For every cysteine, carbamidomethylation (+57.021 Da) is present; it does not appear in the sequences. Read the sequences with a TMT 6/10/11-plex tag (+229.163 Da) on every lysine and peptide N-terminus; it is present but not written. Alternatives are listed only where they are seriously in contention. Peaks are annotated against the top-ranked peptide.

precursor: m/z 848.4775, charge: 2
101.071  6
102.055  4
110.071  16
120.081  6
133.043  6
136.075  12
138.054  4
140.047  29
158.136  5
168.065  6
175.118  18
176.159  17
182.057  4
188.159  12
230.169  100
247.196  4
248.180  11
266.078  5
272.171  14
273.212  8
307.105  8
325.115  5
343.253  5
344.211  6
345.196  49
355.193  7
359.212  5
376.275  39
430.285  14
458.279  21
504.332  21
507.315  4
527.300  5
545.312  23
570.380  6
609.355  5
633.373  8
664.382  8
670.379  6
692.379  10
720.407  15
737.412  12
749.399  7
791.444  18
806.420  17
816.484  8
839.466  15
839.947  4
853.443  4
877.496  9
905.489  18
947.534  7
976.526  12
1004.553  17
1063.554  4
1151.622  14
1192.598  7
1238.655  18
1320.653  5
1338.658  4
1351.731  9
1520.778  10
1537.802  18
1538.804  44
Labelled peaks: 376.275 y1 +K | 504.332 y2 +Q | 633.373 y3 +E | 720.407 y4 +S | 791.444 y5 +A | 947.534 y7 +GV | 1004.553 y8 +G | 1151.622 y9 +F | 1238.655 y10 +S | 1351.731 y11 +I | 345.196 b1 +D | 458.279 b2 +I | 545.312 b3 +S | 692.379 b4 +F | 749.399 b5 +G | 806.420 b6 +G | 905.489 b7 +V | 976.526 b8 +A | 1063.554 b9 +S | 1192.598 b10 +E | 1320.653 b11 +Q | 527.300 b3-H2O | 430.285 a2 | 664.382 a4 | 877.496 a7 | 839.466 precursor-H2O(2+) | 839.947 precursor-NH3(2+) | 101.071 imm. Q | 102.055 imm. E | 120.081 imm. F | 230.169 cleaved tag
Top candidate: DISFGGVASEQK
Reliability: 0.90
Mods: only the fixed ones; Formula: C69[13C]8H124N16[15N]2O24; Precursor error: +9.4 ppm; Explained intensity: 61%; Taxon: Nematostella vectensis; Observed mass: 1694.940 Da; Order not fixed by the main ion series: none

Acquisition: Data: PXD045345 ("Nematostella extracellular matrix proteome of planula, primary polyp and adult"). Taxon: Nematostella vectensis. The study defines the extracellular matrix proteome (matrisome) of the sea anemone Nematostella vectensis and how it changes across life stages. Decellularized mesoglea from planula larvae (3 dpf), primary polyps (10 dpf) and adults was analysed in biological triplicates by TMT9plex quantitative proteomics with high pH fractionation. Sample details: material: decellularized mesoglea (extracellular matrix). Protein cleavage by trypsin. The mass spectrometer used for acquisition was Q Exactive.